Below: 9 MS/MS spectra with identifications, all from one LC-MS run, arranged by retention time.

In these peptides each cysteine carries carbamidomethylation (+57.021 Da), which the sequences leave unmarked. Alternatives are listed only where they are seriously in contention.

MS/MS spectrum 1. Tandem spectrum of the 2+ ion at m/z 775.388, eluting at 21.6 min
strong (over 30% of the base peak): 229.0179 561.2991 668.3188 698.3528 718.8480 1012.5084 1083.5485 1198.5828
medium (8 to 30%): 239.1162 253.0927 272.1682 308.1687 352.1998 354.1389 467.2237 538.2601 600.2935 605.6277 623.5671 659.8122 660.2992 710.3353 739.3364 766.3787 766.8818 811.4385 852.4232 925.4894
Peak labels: 272.17 y2 +PR, 561.30 y5 +TST, 698.35 y6 +H, 811.44 y7 +I, 925.49 y8 +N, 1012.51 y9 +S, 1083.55 y10 +A, 1198.58 y11 +D, 668.32 y12++ +H, 718.85 y13++ +T, 352.20 b3 +LTH, 467.22 b4 +D, 538.26 b5 +A, 739.34 b7 +SN, 852.42 b8 +I, 659.81 y12-NH3++, 710.34 y13-NH3++, 766.38 precursor-H2O++, 766.88 precursor-NH3++, 253.09 HD internal, 354.14 THD internal
Match: LTHDASNIHTSTPR (almost certain, 99%)

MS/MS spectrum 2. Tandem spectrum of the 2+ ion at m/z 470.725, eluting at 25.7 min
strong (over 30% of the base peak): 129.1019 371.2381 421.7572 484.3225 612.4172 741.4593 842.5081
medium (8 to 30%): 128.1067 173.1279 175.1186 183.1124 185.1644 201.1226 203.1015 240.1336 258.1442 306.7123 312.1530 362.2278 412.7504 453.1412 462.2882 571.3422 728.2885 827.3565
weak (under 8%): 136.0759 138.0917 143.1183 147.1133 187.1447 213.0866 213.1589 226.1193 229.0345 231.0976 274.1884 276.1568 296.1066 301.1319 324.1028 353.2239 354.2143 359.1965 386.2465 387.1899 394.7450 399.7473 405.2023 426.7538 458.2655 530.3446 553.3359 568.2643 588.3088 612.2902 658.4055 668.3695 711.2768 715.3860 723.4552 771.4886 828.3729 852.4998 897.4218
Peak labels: 147.11 y1 +K, 276.16 y2 +E, 405.20 y3 +E, 568.26 y4 +Y, 728.29 y5 +C, 827.36 y6 +V, 213.16 b2 +IV, 129.10 y1-H2O, 258.14 y2-H2O, 387.19 y3-H2O, 711.28 y5-NH3, 185.16 a2, 136.08 imm(Y)
Match: IVCYEEK (highly likely, 90%)
Probable second peptide in the scan: VTEKIPVR (2+, m/z 471.29): 175.12 y1, 201.12 b2, 274.19 y2, 458.27 b4, 484.32 y4, 612.42 y5, 741.46 y6, 842.51 y7

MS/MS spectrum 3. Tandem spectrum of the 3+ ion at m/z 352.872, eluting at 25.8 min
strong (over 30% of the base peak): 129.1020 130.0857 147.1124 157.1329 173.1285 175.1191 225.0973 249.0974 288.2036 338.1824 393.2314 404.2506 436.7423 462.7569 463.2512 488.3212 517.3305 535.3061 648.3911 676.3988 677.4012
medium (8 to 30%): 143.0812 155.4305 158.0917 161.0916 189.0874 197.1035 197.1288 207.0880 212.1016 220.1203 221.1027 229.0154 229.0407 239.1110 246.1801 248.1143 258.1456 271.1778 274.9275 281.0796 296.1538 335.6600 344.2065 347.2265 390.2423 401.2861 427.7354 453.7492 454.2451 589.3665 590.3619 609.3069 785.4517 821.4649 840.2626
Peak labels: 147.11 y1 +K, 246.18 y2 +V, 347.23 y3 +T, 535.31 y5 +ST, 648.39 y6 +L, 785.45 y7 +H, 393.23 y7++, 436.74 y8++ +S, 129.10 y1-H2O, 130.09 y1-NH3, 427.74 y8-H2O++, 157.13 a2, 338.18 LSH internal
Match: ALSHLSTTVK (almost certain, 99%)

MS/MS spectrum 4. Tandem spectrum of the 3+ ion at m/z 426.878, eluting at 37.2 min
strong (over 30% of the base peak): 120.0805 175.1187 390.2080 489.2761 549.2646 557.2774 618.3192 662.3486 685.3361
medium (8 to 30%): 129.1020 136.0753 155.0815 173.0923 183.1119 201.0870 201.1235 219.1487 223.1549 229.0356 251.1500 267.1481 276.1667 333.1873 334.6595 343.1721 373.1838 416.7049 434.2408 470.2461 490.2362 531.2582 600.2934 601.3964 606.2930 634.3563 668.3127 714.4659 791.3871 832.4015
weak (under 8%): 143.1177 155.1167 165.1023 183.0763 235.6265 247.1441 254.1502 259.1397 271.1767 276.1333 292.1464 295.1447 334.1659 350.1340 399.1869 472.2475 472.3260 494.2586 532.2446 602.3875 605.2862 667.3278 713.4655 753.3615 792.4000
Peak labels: 175.12 y1 +R, 333.19 y3 +SA, 470.25 y4 +H, 235.63 y4++, 557.28 y5 +S, 685.34 y6 +Q, 343.17 y6++, 832.40 y7 +F, 416.70 y7++, 490.24 y8++ +F, 201.09 b2 +EA, 667.33 y6-H2O, 668.31 y6-NH3, 334.17 y6-H2O++, 334.66 y6-NH3++, 531.26 y9-NH3++, 183.08 b2-H2O, 173.09 a2, 120.08 imm(F)
Match: EAVFFQSHSAR (almost certain, 99%)
Probable second peptide in the scan: KAAYDIEVNTR (3+, m/z 427.23): 271.18 b3, 276.17 y2, 390.21 y3, 434.24 b4, 489.28 y4, 549.26 b5, 618.32 y5, 662.35 b6, 791.39 b7

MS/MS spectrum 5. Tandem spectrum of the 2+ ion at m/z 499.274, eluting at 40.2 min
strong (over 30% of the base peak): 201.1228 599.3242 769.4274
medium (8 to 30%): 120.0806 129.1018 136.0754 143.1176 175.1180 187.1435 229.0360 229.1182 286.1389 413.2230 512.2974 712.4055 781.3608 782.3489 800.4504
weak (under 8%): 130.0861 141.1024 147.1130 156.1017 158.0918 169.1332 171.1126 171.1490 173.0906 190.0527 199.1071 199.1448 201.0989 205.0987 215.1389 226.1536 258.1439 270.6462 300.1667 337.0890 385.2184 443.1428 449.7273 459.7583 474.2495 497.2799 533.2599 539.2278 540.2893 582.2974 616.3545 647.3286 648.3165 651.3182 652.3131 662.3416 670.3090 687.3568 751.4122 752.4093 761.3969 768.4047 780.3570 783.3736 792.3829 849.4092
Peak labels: 175.12 y1 +R, 413.22 y3 +TH, 512.30 y4 +V, 599.32 y5 +S, 300.17 y5++, 712.41 y6 +L, 769.43 y7 +G, 385.22 y7++, 229.12 b2 +DI, 286.14 b3 +G, 158.09 y1-NH3, 582.30 y5-NH3, 751.41 y7-H2O, 752.41 y7-NH3, 201.12 a2, 258.14 a3, 143.12 IG-CO internal, 171.11 IG internal
Match: DIGLSVTHR (almost certain, 99%)

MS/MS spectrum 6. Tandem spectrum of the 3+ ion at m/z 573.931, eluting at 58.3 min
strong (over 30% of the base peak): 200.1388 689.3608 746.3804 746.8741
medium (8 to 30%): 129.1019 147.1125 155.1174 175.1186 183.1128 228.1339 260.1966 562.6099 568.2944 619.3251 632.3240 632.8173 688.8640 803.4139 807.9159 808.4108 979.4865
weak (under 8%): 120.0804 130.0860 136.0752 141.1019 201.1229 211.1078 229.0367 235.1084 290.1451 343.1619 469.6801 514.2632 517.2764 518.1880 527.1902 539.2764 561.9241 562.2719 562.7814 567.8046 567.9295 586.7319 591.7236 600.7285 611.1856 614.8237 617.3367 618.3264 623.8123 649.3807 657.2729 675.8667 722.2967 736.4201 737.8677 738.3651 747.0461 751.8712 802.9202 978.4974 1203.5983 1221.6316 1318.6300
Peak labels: 147.11 y1 +K, 260.20 y2 +L, 649.38 y5 +FIE, 736.42 y6 +S, 614.82 y10++, 738.37 y12++ +SC, 129.10 y1-H2O, 130.09 y1-NH3, 611.19 b5-H2O, 527.19 b9-H2O++, 600.73 b10-H2O++, 657.27 b11-H2O++, 567.93 precursor-H2O+++, 120.08 imm(F)
Match: EDSCHFAHSFIELK (highly likely, 90%)
Probable second peptide in the scan: NLDIERPTYTNLNR (3+, m/z 573.63): 175.12 y1, 228.13 b2, 343.16 b3, 617.34 y5, 978.50 y8, 1203.60 b10

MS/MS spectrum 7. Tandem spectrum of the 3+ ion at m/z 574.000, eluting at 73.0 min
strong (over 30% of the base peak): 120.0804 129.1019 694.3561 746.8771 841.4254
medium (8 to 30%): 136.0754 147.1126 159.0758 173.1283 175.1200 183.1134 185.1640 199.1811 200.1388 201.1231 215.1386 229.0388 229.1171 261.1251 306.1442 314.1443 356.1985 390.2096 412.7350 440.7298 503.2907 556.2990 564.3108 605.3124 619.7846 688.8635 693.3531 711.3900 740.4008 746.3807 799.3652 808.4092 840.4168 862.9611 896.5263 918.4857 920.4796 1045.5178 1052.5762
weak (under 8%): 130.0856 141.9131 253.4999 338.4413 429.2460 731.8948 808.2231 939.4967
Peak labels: 175.12 y1 +R, 390.21 y4 +GSA, 503.29 y5 +L, 711.39 y7 +HA, 356.20 y7++, 412.74 y8++ +L, 939.50 y9 +D, 1052.58 y10 +L, 896.53 b8, 694.36 y7-NH3
Match: KLNQALLDLHALGSAR (highly likely, 90%)

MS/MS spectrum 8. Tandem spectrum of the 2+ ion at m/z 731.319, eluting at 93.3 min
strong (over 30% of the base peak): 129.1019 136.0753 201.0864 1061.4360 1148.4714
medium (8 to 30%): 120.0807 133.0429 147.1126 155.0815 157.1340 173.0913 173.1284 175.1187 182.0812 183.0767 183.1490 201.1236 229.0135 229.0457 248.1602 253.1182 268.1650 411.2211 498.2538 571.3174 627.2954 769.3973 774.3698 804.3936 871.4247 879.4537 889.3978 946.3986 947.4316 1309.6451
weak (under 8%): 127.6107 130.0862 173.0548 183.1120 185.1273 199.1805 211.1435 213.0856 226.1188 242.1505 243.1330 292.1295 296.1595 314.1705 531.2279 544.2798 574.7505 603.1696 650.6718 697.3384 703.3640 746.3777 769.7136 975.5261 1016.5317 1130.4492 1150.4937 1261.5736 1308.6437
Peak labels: 147.11 y1 +K, 248.16 y2 +T, 411.22 y3 +Y, 498.25 y4 +S, 1148.47 y9, 201.09 b2 +AE, 314.17 b3 +I, 129.10 y1-H2O, 130.09 y1-NH3, 183.08 b2-H2O, 296.16 b3-H2O, 173.09 a2, 136.08 imm(Y)
Match: AEIENEDYSYTK (almost certain, 99%)

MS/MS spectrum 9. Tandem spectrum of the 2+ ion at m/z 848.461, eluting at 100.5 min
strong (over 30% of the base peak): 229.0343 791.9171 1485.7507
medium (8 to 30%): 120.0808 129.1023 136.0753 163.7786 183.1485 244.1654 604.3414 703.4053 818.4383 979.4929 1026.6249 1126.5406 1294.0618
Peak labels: 244.17 y2 +PK, 604.34 y5 +FVN, 703.41 y6 +V, 1026.62 y9 +PLL, 1485.75 y13, 791.92 y14++ +P, 129.10 y1-H2O, 183.15 a2, 120.08 imm(F)
Match: LPPDSCPLLVFVNPK (highly likely, 90%)

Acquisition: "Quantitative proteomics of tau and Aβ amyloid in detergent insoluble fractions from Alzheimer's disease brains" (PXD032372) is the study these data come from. The sample comes from Homo sapiens. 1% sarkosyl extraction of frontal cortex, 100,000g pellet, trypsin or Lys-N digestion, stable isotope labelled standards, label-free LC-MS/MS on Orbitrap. The sample: material: frontal cortex; clinical group: Alzheimer's disease. The protein sample was treated with trypsin for digestion. Mass spectrometer Orbitrap Eclipse, fragmentation HCD.